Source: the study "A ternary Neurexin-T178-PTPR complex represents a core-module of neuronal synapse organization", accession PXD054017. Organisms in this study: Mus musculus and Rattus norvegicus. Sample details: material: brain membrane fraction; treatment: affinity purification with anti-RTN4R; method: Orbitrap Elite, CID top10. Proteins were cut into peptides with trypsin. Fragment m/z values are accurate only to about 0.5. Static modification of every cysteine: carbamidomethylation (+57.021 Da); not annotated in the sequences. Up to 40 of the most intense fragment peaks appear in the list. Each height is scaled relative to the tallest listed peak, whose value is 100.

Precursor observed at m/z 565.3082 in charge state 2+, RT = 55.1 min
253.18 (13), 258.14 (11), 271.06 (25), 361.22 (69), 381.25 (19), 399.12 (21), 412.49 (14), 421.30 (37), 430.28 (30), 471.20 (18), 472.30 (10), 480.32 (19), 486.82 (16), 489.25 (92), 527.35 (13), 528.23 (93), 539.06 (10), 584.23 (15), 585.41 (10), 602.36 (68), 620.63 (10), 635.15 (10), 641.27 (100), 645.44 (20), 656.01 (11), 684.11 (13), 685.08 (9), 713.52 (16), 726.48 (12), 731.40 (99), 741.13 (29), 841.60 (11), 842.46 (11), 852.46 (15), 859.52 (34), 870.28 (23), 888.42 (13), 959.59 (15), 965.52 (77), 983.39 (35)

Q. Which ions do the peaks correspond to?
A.
  361.22 y3 +TIK
  489.25 y4 +Q
  602.36 y5 +L
  731.40 y6 +E
  859.52 y7 +Q
  430.28 y7^2
  486.82 y8^2 +L
  271.06 b2 +[Formyl]-EL
  399.12 b3 +Q
  528.23 b4 +E
  641.27 b5 +L
  870.28 b7 +QT
  983.39 b8 +I
  471.20 y4-18
  852.46 b7-18
  965.52 b8-18

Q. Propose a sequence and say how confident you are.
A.
#1 [Formyl]-ELQELQTIK | good, 90%

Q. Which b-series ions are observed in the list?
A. b2, b3, b4, b5, b7 and b8.

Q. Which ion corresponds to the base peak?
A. For m/z 641.27, the assignment is b5: the first 5 residues (ELQEL), charge 1+.

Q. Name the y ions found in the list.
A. y3, y4, y5, y6, y7 and y8.

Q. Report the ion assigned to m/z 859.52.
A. Ion y7 is the peak at m/z 859.52: the last 7 residues (QELQTIK), charge 1+.